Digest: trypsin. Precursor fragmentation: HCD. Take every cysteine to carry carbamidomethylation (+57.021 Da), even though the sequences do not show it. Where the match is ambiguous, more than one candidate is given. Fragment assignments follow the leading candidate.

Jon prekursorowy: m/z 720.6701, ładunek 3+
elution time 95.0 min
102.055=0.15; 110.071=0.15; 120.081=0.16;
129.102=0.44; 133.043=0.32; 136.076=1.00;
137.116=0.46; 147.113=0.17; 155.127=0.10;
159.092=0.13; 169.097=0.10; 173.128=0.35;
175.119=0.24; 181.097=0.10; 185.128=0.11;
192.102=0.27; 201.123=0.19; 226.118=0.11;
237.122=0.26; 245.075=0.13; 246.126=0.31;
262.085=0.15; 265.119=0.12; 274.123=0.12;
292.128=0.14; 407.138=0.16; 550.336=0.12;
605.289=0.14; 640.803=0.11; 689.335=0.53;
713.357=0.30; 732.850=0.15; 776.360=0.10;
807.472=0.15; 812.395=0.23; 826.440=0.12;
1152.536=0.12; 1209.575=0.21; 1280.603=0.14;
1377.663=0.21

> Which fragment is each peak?
y1 = 175.119, y4 = 550.336, y6 = 807.472, y10 = 1209.575, y10(2+) = 605.289, y11 = 1280.603, y11(2+) = 640.803, y12 = 1377.663, y12(2+) = 689.335, y13(2+) = 732.850, y14(2+) = 776.360, b2 = 265.119, b3-H2O = 407.138, a2 = 237.122, PA internal = 169.097, LA internal = 185.128, PAG internal = 226.118, CL-CO internal = 246.126, TC internal = 262.085, CL internal = 274.123, imm. E = 102.055, imm. C(cam) = 133.043, imm. Y = 136.076

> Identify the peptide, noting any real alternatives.
YTCLASSPAGDDDKEYLVR
Probability correct: 99%

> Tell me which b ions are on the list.
b2.